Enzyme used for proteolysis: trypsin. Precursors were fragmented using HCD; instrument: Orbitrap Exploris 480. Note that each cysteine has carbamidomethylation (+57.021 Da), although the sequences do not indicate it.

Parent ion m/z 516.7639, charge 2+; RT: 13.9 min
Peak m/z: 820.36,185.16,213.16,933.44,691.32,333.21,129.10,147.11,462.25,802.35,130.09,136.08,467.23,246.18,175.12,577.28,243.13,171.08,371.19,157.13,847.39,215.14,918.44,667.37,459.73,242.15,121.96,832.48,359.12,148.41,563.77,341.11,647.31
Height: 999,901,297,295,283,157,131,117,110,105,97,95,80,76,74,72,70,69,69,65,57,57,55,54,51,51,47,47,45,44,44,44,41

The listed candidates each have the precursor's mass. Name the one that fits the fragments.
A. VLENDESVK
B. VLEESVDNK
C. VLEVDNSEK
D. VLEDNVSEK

It is A, VLENDESVK. Count the b and y ions that match: 10 for A, 6 for B, 6 for C and 7 for D.

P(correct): 99%
Matched peaks: 147.11 -> y1 | 246.18 -> y2 | 333.21 -> y3 | 462.25 -> y4 | 577.28 -> y5 | 691.32 -> y6 | 820.36 -> y7 | 933.44 -> y8 | 467.23 -> y8 2+ | 213.16 -> b2 | 129.10 -> y1-H2O | 130.09 -> y1-NH3 | 802.35 -> y7-H2O | 185.16 -> a2 | 215.14 -> internal LE-CO | 243.13 -> internal LE | 341.11 -> internal END-H2O | 359.12 -> internal END